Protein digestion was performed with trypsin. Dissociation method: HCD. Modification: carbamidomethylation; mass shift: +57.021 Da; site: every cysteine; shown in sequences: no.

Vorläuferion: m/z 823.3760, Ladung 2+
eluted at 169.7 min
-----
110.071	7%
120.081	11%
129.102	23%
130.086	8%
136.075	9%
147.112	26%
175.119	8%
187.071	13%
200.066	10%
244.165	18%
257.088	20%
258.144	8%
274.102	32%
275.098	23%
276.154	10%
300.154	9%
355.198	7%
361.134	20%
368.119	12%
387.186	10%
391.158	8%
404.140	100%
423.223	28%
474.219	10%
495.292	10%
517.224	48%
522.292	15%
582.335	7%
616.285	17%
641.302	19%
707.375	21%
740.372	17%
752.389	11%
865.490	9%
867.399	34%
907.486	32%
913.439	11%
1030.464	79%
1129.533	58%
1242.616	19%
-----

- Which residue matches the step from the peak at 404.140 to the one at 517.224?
  The residue matching the gap of 113.084 is leucine or isoleucine (L/I), residue mass 113.084.

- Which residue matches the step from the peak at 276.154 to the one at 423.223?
  The two peaks differ by 147.069; this matches phenylalanine (F), residue mass 147.068.

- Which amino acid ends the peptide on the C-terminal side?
  K, that is, lysine.

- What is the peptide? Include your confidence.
  [+43.0058]-SSGEIVYCGQVFEK
Match confidence: very strong
Not ruled out: nothing close

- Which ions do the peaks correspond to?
  120.081  Imm-F
129.102  y1-H2O
130.086  y1-NH3
136.075  Imm-Y
147.112  y1
187.071  int. GE
200.066  b2-H2O
257.088  b3-H2O
258.144  y2-H2O
274.102  int. SGE
275.098  b3
276.154  y2
300.154  int. GEI
387.186  int. SGEI
404.140  b4
423.223  y3
517.224  b5
522.292  y4
707.375  y6
867.399  y7
1030.464  y8
1129.533  y9
1242.616  y10